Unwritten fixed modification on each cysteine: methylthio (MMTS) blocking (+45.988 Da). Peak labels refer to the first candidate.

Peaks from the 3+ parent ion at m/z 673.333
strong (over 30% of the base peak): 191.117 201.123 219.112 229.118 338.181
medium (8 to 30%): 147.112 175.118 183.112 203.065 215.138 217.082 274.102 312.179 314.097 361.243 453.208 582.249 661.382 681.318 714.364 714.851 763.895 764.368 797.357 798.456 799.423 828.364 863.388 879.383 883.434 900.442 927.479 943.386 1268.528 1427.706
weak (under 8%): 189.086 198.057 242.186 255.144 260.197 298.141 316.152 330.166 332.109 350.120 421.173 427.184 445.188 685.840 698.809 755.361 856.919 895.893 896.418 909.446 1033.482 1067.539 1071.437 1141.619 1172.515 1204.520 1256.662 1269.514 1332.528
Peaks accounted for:
mz,ion
147.112,y1
191.117,a2
219.112,b2
242.186,y2-H2O
260.197,y2
274.102,ASD internal
330.166,DTL internal
361.243,y3
421.173,b4
661.382,y6
685.840,y12++
698.809,b14-H2O++
714.364,y13++
763.895,y14++
798.456,y7
799.423,y15++
856.919,y16++
900.442,y17++
927.479,y8
1141.619,y10
1256.662,y11
1427.706,y13
Candidate peptides:
1) FASDAVGNDTLEHGKDTIK: near certain, 99%
Molecular formula: C86H136N24O32; Calculated mass: 2016.9752 Da; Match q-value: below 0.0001; Source protein: NAD-specific glutamate dehydrogenase (GDH2, P33327); Position in protein: 148-166; Measured neutral mass: 2016.977 Da

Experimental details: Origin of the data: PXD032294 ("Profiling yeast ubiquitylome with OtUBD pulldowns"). The sample was taken from Saccharomyces cerevisiae. Recorded for this sample: material: whole cell lysate, affinity pulldown eluate; medium: YPD; time: mid-exponential phase. Digestion of the proteins employed trypsin. Measurements were performed with Q Exactive as the instrument.